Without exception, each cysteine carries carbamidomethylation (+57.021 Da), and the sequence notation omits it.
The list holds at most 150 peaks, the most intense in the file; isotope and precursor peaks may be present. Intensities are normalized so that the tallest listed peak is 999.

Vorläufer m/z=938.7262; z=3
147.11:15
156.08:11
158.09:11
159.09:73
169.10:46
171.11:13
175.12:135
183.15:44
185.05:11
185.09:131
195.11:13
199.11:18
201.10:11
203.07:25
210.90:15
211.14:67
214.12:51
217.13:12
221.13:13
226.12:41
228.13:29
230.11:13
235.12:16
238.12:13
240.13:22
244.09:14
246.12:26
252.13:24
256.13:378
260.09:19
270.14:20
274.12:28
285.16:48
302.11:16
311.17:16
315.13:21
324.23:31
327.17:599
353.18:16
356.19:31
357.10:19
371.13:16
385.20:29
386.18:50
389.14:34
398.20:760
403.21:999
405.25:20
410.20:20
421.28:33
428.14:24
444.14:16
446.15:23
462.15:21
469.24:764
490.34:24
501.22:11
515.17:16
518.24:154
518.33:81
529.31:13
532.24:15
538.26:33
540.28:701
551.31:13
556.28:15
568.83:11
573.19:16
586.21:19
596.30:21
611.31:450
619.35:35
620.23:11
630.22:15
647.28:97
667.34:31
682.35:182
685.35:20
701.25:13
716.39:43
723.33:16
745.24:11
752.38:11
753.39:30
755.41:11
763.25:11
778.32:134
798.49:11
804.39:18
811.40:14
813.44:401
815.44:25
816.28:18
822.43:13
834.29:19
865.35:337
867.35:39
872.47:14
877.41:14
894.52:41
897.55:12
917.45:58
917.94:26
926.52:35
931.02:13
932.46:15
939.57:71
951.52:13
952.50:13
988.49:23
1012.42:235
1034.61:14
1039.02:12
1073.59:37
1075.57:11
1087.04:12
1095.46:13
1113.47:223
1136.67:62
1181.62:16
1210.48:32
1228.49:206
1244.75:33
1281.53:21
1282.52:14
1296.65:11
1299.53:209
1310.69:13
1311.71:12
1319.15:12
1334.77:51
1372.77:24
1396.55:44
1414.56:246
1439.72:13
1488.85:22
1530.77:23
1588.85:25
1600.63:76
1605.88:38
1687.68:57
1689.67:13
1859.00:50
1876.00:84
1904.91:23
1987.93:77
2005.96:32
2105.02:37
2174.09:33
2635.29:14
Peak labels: y1+ +R = 175.12; y3+ +PM = 403.21; y4+ +D = 518.24; y5+ +E = 647.28; y6+ +M = 778.32; y7+ +S = 865.35; y8+ +F = 1012.42; y9+ +T = 1113.47; y10+ +D = 1228.49; y11+ +A = 1299.53; y12+ +D = 1414.56; y13+ +W = 1600.63; y14+ +S = 1687.68; b2+ +[Acetyl]-AA = 185.09; b3+ +A = 256.13; b4+ +A = 327.17; b5+ +A = 398.20; b6+ +A = 469.24; b7+ +A = 540.28; b8+ +A = 611.31; b9+ +A = 682.35; b10+ +A = 753.39; y1-NH3+ = 158.09; y3-H2O+ = 385.20; y3-NH3+ = 386.18; y4-NH3+ = 501.22; y9-H2O+ = 1095.46; y10-H2O+ = 1210.48; y12-H2O+ = 1396.55; b3-H2O+ = 238.12; a3+ = 228.13; internal DS-H2O = 185.05; internal DS = 203.07; internal AAA = 214.12; internal AGD = 244.09; internal SW-CO = 246.12; internal GDS = 260.09; internal SW = 274.12; internal AAAA = 285.16; internal DSW-H2O = 371.13; internal DSW = 389.14; Imm-W = 159.09
Candidate sequences: {"[Acetyl]-AAAAAAAAAAGDSDSWDADTFSMEDPMR": "99%"}
Mods: acetylation on the N-terminus | Theoretical neutral mass: 2813.1545 Da | Precursor error: +0.8 ppm | Cleavages seen: 22 of 27 | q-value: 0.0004 | Species: Cricetulus griseus | Residues the ladder does not order: A1-A2, G11-D14, P26-M27

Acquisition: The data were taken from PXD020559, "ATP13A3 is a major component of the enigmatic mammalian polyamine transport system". Derived from Cricetulus griseus. The study asks why mutant Chinese hamster ovary cells (CHO-MG) take up less polyamine and resist the polyamine synthesis inhibitor MGBG. Label-free membrane proteomics compared four biological replicates each of wild-type CHO and CHO-MG cells, alongside genome sequencing and knockdown or complementation of ATP13A3. Peptides were generated by digestion with trypsin. Spectra from Q Exactive HF. Where isotope peaks gave a fragment's charge, it was converted to its singly charged m/z.